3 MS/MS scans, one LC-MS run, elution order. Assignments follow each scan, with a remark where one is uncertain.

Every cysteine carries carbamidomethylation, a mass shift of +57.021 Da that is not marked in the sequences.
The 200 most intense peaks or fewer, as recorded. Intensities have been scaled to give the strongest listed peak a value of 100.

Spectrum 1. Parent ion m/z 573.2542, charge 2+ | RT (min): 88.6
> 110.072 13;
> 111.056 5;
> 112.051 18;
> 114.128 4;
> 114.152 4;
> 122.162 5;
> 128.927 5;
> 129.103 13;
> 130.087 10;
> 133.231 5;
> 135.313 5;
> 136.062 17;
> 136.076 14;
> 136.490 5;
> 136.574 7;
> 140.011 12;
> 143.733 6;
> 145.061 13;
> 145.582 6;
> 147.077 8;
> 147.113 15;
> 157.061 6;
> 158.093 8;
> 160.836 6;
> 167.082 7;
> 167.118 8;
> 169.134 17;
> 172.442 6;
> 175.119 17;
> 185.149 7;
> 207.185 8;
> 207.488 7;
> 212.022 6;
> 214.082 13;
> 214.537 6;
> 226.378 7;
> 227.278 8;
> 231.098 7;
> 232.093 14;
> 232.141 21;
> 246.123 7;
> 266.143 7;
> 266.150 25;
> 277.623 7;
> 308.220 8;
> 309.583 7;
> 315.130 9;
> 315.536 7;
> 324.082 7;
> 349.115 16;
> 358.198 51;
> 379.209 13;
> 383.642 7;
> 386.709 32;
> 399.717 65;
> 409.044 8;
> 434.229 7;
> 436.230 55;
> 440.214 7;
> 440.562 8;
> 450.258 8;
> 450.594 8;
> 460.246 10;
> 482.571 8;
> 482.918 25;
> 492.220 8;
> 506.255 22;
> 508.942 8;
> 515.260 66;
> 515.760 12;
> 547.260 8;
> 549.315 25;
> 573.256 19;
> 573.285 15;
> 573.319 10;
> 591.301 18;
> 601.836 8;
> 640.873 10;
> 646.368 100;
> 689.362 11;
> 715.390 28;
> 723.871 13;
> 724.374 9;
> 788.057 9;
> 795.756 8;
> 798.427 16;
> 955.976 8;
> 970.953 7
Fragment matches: 145.06 -> b2, 158.09 -> y1-NH3, 175.12 -> y1, 214.08 -> b3-H2O, 232.09 -> b3, 232.14 -> y2, 315.13 -> b4-H2O, 358.20 -> y7-H3PO4^2, 379.21 -> y3, 436.23 -> y4, 492.22 -> y9-H2O^2, 549.32 -> y5, 573.26 -> parent^2, 646.37 -> y6, 715.39 -> y7-H3PO4
Sequence: SGSTS(ph)PLGFGR
Estimated probability: 98%
Precursor mass error: +2.1 ppm
Source protein: Serine/threonine-protein kinase (Ulk1, Q6PB82)
Location: 465-475
Taxon: Mus musculus
Measured neutral mass: 1144.494 Da

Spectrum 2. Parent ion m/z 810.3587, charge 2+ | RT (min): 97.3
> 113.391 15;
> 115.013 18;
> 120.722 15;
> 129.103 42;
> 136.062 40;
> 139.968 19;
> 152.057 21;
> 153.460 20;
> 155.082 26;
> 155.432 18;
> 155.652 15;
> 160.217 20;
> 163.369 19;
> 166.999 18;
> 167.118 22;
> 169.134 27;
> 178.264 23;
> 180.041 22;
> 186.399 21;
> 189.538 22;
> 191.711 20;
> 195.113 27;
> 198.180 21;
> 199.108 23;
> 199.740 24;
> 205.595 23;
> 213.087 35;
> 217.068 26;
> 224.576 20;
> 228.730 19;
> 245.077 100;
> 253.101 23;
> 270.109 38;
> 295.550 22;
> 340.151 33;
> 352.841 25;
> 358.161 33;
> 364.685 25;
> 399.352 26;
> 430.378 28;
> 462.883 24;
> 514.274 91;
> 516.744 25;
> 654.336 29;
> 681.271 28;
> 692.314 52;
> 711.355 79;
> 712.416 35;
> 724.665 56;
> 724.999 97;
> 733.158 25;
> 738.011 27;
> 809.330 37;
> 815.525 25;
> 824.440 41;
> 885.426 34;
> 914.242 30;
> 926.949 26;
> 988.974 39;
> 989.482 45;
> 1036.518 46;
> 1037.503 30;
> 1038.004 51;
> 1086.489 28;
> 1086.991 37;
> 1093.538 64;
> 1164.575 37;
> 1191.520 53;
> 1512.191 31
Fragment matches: 245.08 -> b2, 270.11 -> internal GPD, 340.15 -> b3-H2O, 358.16 -> b3, 514.27 -> y5, 654.34 -> y7-H3PO4, 681.27 -> y6, 711.36 -> y8-H3PO4, 824.44 -> y9-H3PO4, 1036.52 -> y11-H3PO4, 1093.54 -> y12-H3PO4, 1164.58 -> y13-H3PO4, 1191.52 -> y12
Sequence: EDLAGPDIGAS(ph)PQGGR
Estimated probability: 99%
Precursor mass error: +2.5 ppm
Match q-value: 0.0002
Source protein: Ras-specific guanine nucleotide-releasing factor RalGPS2 (Ralgps2, Q9ERD6)
Location: 298-313
Taxon: Mus musculus
Measured neutral mass: 1618.703 Da

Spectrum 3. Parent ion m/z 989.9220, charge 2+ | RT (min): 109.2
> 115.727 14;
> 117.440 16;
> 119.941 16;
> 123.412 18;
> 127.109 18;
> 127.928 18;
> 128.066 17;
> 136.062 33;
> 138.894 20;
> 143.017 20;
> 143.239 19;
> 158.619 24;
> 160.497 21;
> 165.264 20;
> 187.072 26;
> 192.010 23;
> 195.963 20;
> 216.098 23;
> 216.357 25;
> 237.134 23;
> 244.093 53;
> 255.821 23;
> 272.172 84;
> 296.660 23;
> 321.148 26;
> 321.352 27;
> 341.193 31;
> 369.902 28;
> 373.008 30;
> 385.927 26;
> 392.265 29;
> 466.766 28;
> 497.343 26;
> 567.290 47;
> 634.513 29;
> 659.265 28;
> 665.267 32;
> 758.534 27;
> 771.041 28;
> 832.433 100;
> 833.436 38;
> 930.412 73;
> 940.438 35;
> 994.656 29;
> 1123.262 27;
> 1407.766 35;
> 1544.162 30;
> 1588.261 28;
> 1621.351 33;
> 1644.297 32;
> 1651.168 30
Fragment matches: 187.07 -> b2, 216.10 -> a3, 244.09 -> b3, 272.17 -> y2, 341.19 -> y3-H3PO4, 567.29 -> y5-H3PO4, 665.27 -> y5, 832.43 -> y8-H3PO4, 833.44 -> y8-H3PO4+i, 930.41 -> y8
Sequence: GEGVS(ph)QVGPGTPPAPES(ph)PR
Estimated probability: 70%
Next best: GEGVSQVGPGT(ph)PPAPES(ph)PR (20%)
Too few site-determining ions to place the modification firmly.
Source protein: 182 kDa tankyrase-1-binding protein (Tnks1bp1, P58871)
Location: 523-541
Taxon: Mus musculus
Measured neutral mass: 1977.829 Da

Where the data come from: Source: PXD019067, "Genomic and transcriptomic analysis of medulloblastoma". The sample was obtained from Mus musculus. The sample: material: cerebellar neural progenitor cells (primary culture); extract: phosphopeptides. The proteins underwent trypsin digestion. Spectra from LTQ Orbitrap Elite.